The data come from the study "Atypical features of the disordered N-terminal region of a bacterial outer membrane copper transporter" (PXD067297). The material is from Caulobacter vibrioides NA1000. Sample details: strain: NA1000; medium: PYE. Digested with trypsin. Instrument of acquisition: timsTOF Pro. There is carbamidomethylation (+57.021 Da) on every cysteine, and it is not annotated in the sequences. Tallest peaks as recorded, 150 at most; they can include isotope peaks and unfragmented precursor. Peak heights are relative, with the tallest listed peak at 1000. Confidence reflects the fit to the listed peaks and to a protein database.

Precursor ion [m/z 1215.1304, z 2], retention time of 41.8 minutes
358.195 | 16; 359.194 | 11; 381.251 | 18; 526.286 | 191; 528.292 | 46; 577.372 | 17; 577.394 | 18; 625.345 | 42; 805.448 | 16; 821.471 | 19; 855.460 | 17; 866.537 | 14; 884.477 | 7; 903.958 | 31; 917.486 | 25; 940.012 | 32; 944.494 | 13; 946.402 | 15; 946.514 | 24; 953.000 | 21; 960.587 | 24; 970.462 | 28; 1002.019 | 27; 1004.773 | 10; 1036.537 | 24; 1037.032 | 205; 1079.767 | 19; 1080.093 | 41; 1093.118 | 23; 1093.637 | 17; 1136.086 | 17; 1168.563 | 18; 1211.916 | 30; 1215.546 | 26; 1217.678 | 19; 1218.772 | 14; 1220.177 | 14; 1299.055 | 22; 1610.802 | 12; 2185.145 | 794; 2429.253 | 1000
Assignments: y3 358.20, y5 526.29, y6 625.35, y8 821.47, y20 2+ 1037.03, y22 2+ 1136.09, b21 2+ 1036.54, b22 2185.15, p 2429.25, int PVVPAI 577.37
Call: TGTPSPVAATEPVRDEPVVPAIPE (probable)
Molecular formula: C107H173N27O37; Calculated monoisotopic mass: 2428.2486 Da; Matched intensity: 78%; Bond coverage: 7 of 23; Species: Caulobacter vibrioides; Measured neutral mass: 2428.246 Da; Specificity: one end was not made by the enzyme; Residues whose order the peaks leave open: T1-G2, T3-P4, S5-E16, P17-V18, P20-A21, P23-E24